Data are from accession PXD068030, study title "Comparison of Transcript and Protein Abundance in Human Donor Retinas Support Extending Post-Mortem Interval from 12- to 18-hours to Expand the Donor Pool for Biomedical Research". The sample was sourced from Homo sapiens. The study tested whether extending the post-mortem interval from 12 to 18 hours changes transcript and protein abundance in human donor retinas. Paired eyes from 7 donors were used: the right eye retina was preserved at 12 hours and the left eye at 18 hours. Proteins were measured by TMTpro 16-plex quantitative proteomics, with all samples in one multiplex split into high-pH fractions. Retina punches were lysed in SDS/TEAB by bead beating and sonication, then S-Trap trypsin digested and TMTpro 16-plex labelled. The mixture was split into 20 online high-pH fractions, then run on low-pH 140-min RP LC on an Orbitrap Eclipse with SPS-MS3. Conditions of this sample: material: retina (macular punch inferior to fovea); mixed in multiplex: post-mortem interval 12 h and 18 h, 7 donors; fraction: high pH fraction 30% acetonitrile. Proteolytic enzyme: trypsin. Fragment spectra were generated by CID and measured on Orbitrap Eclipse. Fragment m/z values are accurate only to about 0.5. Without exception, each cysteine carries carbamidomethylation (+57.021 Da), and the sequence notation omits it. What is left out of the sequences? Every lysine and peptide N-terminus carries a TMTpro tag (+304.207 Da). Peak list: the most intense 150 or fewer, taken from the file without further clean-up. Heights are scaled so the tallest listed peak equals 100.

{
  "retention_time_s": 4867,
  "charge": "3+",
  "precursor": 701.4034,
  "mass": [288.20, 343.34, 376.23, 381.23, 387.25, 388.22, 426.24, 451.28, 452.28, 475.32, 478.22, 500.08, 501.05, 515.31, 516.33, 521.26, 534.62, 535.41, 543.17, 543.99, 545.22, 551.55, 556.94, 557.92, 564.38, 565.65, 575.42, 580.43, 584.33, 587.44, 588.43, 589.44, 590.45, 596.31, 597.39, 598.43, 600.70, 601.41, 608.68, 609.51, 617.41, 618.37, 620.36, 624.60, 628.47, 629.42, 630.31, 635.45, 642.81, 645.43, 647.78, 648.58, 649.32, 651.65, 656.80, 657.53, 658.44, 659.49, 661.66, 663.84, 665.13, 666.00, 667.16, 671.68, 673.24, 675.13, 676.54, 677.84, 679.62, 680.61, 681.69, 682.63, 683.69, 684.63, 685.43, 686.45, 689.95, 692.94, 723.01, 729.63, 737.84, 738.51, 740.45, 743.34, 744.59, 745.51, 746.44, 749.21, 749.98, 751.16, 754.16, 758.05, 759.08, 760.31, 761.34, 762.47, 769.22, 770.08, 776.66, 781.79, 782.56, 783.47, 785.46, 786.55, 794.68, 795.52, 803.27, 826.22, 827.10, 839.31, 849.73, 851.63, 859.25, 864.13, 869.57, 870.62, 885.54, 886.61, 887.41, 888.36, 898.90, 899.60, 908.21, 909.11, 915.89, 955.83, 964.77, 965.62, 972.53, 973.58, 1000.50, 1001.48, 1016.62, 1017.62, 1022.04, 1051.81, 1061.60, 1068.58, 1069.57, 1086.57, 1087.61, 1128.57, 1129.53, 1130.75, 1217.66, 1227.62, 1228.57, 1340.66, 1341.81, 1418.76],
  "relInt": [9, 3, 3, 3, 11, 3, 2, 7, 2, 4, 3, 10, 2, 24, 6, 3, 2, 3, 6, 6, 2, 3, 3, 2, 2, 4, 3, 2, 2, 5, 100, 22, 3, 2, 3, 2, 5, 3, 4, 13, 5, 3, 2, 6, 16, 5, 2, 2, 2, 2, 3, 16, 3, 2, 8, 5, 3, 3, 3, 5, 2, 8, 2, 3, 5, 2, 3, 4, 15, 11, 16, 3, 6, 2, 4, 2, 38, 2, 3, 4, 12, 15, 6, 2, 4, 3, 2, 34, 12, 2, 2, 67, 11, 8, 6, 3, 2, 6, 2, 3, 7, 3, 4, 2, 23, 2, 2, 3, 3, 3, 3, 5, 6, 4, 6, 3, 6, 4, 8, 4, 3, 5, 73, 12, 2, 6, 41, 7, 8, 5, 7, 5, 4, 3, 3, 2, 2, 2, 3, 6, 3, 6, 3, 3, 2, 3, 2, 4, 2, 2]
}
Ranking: {"GLLPPSFNSQEIQVLR": 0.99}
Mods: only the fixed ones
Error: +1.3 ppm
Share of listed intensity explained: 47%
Backbone bonds with an ion: 13 of 15
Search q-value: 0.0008
Protein: NADP-dependent malic enzyme (ME1, P48163)
Organism: Homo sapiens
Neutral mass: 2101.188 Da
Residues the ladder does not order: G1-L2, Q10-E11
Matched peaks: 288.20 is y2; 387.25 is y3; 388.22 is y3 isotope; 475.32 is b2; 515.31 is y4; 516.33 is y4 isotope; 588.43 is b3; 589.44 is b3 isotope; 609.51 is b9++; 628.47 is y5; 629.42 is y5 isotope; 685.43 is b4; 686.45 is b4 isotope; 737.84 is b11++; 758.05 is y13++; 782.56 is b5; 783.47 is b5 isotope; 794.68 is b12++; 869.57 is b6; 870.62 is b6 isotope; 885.54 is y7; 886.61 is y7 isotope; 908.21 is b14++; 964.77 is b15++; 972.53 is y8; 973.58 is y8 isotope; 1016.62 is b7; 1017.62 is b7 isotope; 1086.57 is y9; 1087.61 is y9 isotope; 1130.75 is b8; 1217.66 is b9